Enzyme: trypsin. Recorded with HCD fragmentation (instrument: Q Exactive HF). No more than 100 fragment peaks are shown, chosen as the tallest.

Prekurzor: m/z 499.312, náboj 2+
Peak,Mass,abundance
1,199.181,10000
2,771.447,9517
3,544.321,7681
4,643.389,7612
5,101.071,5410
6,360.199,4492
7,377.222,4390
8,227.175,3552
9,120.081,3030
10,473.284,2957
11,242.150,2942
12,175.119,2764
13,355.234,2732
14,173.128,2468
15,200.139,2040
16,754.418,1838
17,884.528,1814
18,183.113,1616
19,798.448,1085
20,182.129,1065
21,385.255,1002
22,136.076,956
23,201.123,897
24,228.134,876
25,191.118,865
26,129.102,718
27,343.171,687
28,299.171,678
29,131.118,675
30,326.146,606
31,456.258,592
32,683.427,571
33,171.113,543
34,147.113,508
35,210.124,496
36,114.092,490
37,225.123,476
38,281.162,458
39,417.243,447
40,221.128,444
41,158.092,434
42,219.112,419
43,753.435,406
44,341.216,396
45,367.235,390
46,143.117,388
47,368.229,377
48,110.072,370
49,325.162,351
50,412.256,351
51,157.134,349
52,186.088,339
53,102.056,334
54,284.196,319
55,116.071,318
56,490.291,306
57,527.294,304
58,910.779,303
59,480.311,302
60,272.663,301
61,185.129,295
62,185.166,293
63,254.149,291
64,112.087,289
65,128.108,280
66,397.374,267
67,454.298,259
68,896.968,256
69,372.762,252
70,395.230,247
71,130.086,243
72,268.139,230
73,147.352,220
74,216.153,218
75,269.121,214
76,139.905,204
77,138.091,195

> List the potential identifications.
ILQVALGQR
Conf.: 99%
Alternatives: none

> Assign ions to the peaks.
199.18	a2
771.45	y7
544.32	y5
643.39	y6
101.07	imm. Q
360.20	y3
227.18	b2
473.28	y4
242.15	internal LQ
175.12	y1
355.23	b3
200.14	internal QV-28
754.42	y7-17
884.53	y8
228.13	internal QV
343.17	y3-17
299.17	internal QVA
456.26	y4-17
171.11	internal VA
158.09	y1-17
341.22	internal LQV
143.12	internal VA-28
412.26	internal LQVA
157.13	internal AL-28
186.09	internal GQ
284.20	internal VAL
527.29	y5-17
272.66	y5^2
185.13	internal AL
112.09	imm. R-17
454.30	b4

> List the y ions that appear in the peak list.
y1, y3, y4, y5, y6, y7 and y8.

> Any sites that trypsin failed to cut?
Missed sites: 0.

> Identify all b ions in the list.
b2, b3 and b4.

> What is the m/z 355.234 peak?
m/z 355.234 is b3: the first 3 residues (ILQ), charge 1+.